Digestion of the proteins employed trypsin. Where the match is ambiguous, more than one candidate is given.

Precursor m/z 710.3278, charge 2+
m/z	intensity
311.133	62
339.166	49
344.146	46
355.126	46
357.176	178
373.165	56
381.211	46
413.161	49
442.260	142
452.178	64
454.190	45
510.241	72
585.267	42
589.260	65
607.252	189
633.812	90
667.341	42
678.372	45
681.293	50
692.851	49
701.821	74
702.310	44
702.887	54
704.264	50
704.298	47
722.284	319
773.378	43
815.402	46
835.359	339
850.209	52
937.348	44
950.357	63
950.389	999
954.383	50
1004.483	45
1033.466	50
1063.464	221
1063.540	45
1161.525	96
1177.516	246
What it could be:
#1 IENIDLDSEEDK [99%]
Modifications: none; Intensity explained: 64%; Protein match: Elongation factor 1-beta, putative (PBK173_000157100, A0A0Y9W1T1); Residues: 206-217
Identified fragments: {"339.17": "b3-18", "357.18": "b3", "373.17": "y3-18", "589.26": "y10^2", "607.25": "y5", "701.82": "prec-17^2", "704.26": "y6-18", "722.28": "y6", "835.36": "y7", "950.39": "y8", "1063.46": "y9", "1177.52": "y10"}